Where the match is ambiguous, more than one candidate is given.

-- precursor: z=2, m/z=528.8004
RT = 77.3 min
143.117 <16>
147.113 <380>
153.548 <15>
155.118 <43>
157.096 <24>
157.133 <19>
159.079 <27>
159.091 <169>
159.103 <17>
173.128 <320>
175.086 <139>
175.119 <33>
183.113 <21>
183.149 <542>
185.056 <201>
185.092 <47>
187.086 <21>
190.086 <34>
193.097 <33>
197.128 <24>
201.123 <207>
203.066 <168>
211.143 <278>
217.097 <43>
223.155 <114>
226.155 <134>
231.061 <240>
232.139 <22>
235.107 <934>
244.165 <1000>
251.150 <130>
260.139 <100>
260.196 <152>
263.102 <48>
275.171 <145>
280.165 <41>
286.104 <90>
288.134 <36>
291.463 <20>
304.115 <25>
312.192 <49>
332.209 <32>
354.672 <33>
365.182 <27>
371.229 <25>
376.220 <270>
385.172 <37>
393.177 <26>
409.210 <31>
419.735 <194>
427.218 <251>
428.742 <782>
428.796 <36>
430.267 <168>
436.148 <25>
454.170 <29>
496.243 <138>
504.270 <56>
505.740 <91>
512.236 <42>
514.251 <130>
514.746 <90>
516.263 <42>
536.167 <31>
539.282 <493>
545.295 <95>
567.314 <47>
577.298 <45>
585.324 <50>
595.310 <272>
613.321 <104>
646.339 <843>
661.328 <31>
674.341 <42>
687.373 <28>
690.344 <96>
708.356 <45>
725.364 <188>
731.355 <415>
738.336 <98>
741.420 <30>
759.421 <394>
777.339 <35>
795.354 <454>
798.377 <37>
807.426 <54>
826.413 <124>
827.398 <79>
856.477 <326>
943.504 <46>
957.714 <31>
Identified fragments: 147.113: y1 +K; 244.165: y2 +P; 430.267: y4 +SV; 545.295: y5 +D; 646.339: y6 +T; 759.421: y7 +L; 856.477: y8 +P; 428.742: y8 2+; 943.504: y9 +S; 201.123: b2 +LS; 226.155: y2-H2O; 741.420: y7-H2O; 419.735: y8-H2O 2+; 183.113: b2-H2O; 280.165: b3-H2O; 173.128: a2; 286.104: TDS-H2O internal; 304.115: TDS internal; 312.192: PLT internal; 427.218: PLTD internal; 514.251: PLTDS internal; 613.321: PLTDSV internal
Candidate peptides:
1) LSPLTDSVPK: 0.99
PTMs: none; Molecular formula: C47H81N11O16; Monoisotopic mass: 1055.5863 Da; Error: -0.0 ppm; Cleavages seen: 8 of 9; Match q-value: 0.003; Protein match: Mannose-1-phosphate guanyltransferase (Bd1685, Q6MME9); Taxon: Bdellovibrio bacteriovorus; Precursor neutral mass: 1055.586 Da; Order taken from the database: S7-V8

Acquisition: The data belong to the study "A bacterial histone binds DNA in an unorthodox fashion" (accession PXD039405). The sample: organism: Bdellovibrio bacteriovorus; material: cells; extract: whole cell extract; method: Q Exactive, HCD, 120 min gradient. Digestion of the proteins employed trypsin. Fragmentation was done with HCD.